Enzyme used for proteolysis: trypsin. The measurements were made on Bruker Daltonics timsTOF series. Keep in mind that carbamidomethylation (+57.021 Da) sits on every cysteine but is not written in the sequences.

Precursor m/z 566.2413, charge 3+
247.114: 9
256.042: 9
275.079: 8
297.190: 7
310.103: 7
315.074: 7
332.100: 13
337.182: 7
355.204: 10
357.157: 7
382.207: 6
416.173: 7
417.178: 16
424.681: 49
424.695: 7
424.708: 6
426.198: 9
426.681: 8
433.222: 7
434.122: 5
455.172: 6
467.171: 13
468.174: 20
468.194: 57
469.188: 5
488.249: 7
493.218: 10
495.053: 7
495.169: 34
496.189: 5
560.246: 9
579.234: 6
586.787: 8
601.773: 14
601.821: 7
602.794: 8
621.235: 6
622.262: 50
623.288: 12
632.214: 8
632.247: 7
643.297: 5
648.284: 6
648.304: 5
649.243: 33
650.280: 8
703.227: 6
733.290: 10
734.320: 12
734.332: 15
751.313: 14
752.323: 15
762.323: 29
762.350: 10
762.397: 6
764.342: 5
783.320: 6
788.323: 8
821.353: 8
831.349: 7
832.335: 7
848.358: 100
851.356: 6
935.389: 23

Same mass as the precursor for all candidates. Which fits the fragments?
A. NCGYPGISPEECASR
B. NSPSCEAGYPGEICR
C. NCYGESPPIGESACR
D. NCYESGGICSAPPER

Result: A, NCGYPGISPEECASR.

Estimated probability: 99%
Assignments: 247.114 (y(4)++) | 275.079 (b(2)) | 315.074 (b(3)-NH3) | 332.100 (b(3)) | 416.173 (y(7)-NH3++) | 424.681 (y(7)++) | 467.171 (a(4)) | 468.194 (y(8)++) | 493.218 (y(4)) | 495.169 (b(4)) | 560.246 (parent-H2O+++) | 601.773 (y(11)++) | 622.262 (y(5)) | 632.214 (b(6)-NH3) | 649.243 (b(6)) | 733.290 (y(6)-H2O) | 734.332 (a(7)) | 751.313 (y(6)) | 762.323 (b(7)) | 783.320 (y(14)-NH3++) | 831.349 (b(8)-H2O) | 832.335 (b(8)-NH3) | 848.358 (y(7)) | 935.389 (y(8))